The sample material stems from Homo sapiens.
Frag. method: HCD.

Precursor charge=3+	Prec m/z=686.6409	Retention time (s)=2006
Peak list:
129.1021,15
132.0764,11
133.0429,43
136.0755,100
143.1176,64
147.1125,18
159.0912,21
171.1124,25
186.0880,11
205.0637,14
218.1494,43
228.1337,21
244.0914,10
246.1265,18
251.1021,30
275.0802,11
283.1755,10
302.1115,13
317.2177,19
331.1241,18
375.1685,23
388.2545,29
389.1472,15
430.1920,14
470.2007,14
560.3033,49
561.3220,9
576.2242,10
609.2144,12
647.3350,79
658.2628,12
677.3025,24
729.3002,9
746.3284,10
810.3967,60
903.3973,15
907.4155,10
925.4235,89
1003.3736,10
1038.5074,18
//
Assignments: 147.1125 (y(1)+), 218.1494 (y(2)+), 317.2177 (y(3)+), 388.2545 (y(4)+), 560.3033 (y(6)+), 647.3350 (y(7)+), 810.3967 (y(8)+), 925.4235 (y(9)+), 1038.5074 (y(10)+), 171.1124 (b(2)+), 228.1337 (b(3)+), 375.1685 (b(4)+), 746.3284 (b(7)+), 129.1021 (y(1)-H2O+), 907.4155 (y(9)-H2O+), 658.2628 (b(6)-NH3+), 729.3002 (b(7)-NH3+), 1003.3736 (b(9)-NH3+), 143.1176 (a(2)+), 186.0880 (NA internal), 205.0637 (GM[+15.9949] internal), 244.0914 (GDA internal), 251.1021 (YS internal), 275.0802 (NC[+57.0215] internal), 331.1241 (SGDA internal), 389.1472 (C[+57.0215]LD internal), 133.0429 (immonium C(cam)), 136.0755 (immonium Y), 159.0912 (immonium W)
Best match: GIGM[+15.9949]WNANC[+57.0215]LDYSGDAVAK [almost certain]
Modified residues: oxidation on M4 and carbamidomethylation on C9; Molecular formula: C87H132N24O30S2; Matched intensity: 85%; Backbone bonds with an ion: 13 of 18; Protein: Di-N-acetylchitobiase (CTBS, Q01459); Protein positions: 350-368; Taxon: Homo sapiens